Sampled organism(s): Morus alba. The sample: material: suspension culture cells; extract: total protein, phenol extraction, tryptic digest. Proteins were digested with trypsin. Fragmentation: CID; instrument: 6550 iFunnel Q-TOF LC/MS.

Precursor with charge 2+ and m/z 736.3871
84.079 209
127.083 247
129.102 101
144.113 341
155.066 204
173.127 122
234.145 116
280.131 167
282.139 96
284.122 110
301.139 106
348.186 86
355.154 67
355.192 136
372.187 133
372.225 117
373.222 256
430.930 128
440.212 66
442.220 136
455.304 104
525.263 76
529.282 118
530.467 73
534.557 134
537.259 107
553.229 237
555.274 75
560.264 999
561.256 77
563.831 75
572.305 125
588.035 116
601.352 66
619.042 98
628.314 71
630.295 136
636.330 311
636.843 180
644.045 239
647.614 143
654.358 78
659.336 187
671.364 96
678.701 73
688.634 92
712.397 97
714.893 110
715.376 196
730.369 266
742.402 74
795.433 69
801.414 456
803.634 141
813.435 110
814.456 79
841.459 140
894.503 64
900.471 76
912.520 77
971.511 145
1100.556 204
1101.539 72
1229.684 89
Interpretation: TVK(carb)EAVAAVPDNSK - 0.85
Formula: C62H106N18O23; Precursor mass error: -5.6 ppm; Explained intensity: 44%; Protein: Pectinesterase (L484_012896, W9S4J9); Residues: 254-267; Neutral mass: 1470.760 Da
Annotation:
y1-H2O	129.10
a2	173.13
y2	234.15
y3	348.19
b3-NH3	355.19
internal K(carb)EA	372.19
b3	372.23
b5-NH3	555.27
y5	560.26
b5	572.31
y12++	636.33
b6-NH3	654.36
y6	659.34
b6	671.36
y7	730.37
b7	742.40
b8-H2O	795.43
y8	801.41
b8	813.44
b9-H2O	894.50
y9	900.47
b9	912.52
y10	971.51
y11	1100.56